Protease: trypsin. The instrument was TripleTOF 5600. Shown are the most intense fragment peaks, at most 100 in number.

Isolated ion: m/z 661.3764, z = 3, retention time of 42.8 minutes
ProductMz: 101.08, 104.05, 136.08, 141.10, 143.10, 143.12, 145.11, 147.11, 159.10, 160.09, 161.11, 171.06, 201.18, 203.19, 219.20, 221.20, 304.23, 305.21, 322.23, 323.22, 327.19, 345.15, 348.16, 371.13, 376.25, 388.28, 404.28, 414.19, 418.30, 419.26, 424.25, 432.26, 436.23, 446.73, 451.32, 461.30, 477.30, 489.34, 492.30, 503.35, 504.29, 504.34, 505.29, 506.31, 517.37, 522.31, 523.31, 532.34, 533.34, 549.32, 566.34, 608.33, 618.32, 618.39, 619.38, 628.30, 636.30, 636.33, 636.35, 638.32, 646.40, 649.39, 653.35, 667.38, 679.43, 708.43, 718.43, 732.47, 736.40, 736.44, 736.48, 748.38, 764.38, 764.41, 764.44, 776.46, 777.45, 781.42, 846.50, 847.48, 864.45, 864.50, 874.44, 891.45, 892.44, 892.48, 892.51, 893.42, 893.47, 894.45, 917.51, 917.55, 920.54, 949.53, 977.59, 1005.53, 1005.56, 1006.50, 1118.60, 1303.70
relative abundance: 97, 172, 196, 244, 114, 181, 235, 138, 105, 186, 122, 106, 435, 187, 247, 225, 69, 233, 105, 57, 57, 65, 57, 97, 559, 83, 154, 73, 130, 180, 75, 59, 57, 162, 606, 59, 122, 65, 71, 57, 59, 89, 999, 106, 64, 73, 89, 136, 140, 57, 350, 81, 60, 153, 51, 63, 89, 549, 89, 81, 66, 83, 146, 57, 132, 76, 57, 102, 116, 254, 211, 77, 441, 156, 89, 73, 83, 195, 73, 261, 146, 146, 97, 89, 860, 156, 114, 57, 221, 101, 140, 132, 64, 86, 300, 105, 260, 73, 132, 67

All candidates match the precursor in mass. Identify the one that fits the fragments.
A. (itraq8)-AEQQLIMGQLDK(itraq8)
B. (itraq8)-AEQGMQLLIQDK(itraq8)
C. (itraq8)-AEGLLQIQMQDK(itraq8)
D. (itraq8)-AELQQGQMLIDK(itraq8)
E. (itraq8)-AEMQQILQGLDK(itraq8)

E, sequence (itraq8)-AEMQQILQGLDK(itraq8).

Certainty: 99%
Marked peaks: b_2 505.29, b_5 892.44, y_1 451.32, b_1 376.25, b_3 636.33, b_4 764.38, y_2 566.34, y_6 977.59, y_5-17 847.48, y_4 736.44, imm. M 104.05, a_5 864.45, y_5 864.50, b_7 1118.60, y_3 679.43, a_2 477.30, a_4 736.40, b_6 1005.53, b_5-18 874.44, a_3 608.33, internal QGLD 414.19, y_5-18 846.50, b_9 1303.70, b_3-18 618.32, y_2-17 549.32, y_4-18 718.43